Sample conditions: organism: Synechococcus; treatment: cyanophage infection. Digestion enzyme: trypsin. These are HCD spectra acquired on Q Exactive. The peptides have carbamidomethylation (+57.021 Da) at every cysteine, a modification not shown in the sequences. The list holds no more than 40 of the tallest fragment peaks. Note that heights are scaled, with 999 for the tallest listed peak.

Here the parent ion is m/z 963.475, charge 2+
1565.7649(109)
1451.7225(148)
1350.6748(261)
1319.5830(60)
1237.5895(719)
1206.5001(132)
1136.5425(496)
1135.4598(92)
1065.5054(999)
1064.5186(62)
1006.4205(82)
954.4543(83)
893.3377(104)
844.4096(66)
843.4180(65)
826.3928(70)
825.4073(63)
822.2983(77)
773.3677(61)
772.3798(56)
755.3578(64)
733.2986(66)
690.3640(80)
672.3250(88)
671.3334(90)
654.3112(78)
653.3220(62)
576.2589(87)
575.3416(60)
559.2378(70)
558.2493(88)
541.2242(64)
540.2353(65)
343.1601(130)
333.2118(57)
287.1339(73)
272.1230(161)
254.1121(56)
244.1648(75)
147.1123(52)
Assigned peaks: 147.1123 is y1, 333.2118 is y3, 575.3416 is y5, 690.3640 is y6, 1065.5054 is y9, 1136.5425 is y10, 1237.5895 is y11, 1350.6748 is y12, 1451.7225 is y13, 1565.7649 is y14, 576.2589 is b6, 272.1230 is b3-18, 343.1601 is b4-18, 558.2493 is b6-18, 559.2378 is b6-17, 671.3334 is b7-18, 772.3798 is b8-18, 773.3677 is b8-17, 843.4180 is b9-18, 954.4543 is parent-18^2, 287.1339 is int TAN, 733.2986 is int PYN(deam)DLE
Peptide call: STTANTLTAPYN(deam)DLESVK
Chance of being right: 95%
Mods: deamidation on N12; Molecular formula: C82H132N20O33; Calculated mass: 1924.9266 Da; Intensity explained: 75%; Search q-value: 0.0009